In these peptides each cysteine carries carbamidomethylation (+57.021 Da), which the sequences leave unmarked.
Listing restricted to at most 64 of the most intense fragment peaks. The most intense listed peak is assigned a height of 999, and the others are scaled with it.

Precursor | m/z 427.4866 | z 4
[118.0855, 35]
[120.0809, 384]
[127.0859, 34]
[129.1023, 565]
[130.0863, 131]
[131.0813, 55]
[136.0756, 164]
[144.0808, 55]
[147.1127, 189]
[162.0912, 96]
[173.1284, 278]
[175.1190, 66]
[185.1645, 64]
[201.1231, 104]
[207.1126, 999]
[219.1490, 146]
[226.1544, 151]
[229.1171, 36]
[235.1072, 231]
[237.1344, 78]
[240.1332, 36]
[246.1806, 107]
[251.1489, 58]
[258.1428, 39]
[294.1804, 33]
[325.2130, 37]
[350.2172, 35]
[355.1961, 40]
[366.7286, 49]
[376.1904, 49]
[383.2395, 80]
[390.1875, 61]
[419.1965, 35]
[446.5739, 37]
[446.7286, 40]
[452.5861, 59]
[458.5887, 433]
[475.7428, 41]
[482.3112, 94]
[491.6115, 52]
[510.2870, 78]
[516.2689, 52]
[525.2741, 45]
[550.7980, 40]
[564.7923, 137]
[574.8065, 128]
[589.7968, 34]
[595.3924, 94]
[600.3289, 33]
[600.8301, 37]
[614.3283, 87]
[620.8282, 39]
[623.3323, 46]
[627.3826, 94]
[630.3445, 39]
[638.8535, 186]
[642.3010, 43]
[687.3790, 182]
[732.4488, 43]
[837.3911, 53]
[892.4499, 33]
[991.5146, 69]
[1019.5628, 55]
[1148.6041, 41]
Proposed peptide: SFVPKETGEHLVHVK (very strong, 99%)
Formula: C78H123N21O22
Calculated mass: 1705.9152 Da
Explained intensity: 66%
Cleavages seen: 11 of 14
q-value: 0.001
Measured neutral mass: 1705.917 Da
Termini: one end was not made by the enzyme
Ion assignments: 120.08 imm(F), 129.10 y1-H2O, 130.09 y1-NH3, 147.11 y1, 207.11 a2, 226.15 internal PK, 235.11 b2, 237.13 internal VH, 240.13 internal KE-H2O, 246.18 y2, 251.15 internal HL, 258.14 internal KE, 350.22 internal HLV, 355.20 internal PKE, 366.73 y6++, 383.24 y3, 458.59 y12+++, 482.31 y4, 491.61 y13+++, 510.29 y9++, 574.81 y10++, 595.39 y5, 630.34 y11-NH3++, 638.85 y11++, 687.38 y12++, 732.45 y6, 1019.56 y9, 1148.60 y10

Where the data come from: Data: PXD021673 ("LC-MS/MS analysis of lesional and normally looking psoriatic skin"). Biological source: Homo sapiens. Sample details: material: healthy skin; clinical group: healthy volunteer. Cleaved with trypsin. Instrument: Q Exactive (fragmentation by HCD).